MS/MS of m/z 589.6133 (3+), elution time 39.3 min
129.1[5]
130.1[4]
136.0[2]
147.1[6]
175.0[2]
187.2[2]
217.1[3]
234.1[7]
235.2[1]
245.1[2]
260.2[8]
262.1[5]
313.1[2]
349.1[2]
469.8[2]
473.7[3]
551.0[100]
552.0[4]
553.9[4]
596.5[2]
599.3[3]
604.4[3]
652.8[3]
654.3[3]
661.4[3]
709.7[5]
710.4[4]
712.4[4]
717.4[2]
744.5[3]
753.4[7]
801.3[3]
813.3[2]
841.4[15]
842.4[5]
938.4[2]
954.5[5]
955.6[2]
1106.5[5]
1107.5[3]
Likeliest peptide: NFSPNTPAHFSFASSR
Estimated confidence: confident
PTMs: none
Chemical formula: C79H111N23O24
Monoisotopic mass: 1765.8172 Da
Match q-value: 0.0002
Protein's organism: Mus musculus
Neutral mass: 1765.818 Da
Assigned peaks:
129.1[5] unknown
130.1[4] unknown
136.0[2] unknown
147.1[6] unknown
175.0[2] unknown
187.2[2] unknown
217.1[3] unknown
234.1[7] a2
235.2[1] unknown
245.1[2] unknown
260.2[8] unknown
262.1[5] unknown
313.1[2] unknown
349.1[2] unknown
469.8[2] y8++
473.7[3] unknown
551.0[100] unknown
552.0[4] unknown
553.9[4] y10++
596.5[2] unknown
599.3[3] unknown
604.4[3] y11++
652.8[3] unknown
654.3[3] y6
661.4[3] unknown
709.7[5] unknown
710.4[4] unknown
712.4[4] unknown
717.4[2] unknown
744.5[3] unknown
753.4[7] unknown
801.3[3] y7
813.3[2] unknown
841.4[15] unknown
842.4[5] unknown
938.4[2] y8
954.5[5] unknown
955.6[2] unknown
1106.5[5] y10
1107.5[3] y10 isotope

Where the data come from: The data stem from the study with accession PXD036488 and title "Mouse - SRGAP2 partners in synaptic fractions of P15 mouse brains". Species sampled: Mus musculus. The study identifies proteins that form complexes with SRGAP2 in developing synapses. Conditions of this sample: strain: Swiss; material: brain synaptic membrane fraction; time: postnatal day 15; extract: co-immunoprecipitation, on-bead tryptic digest. The sample was digested using trypsin. Acquisition: HCD on Orbitrap Fusion. Expect fragment mass errors of up to 0.5 m/z.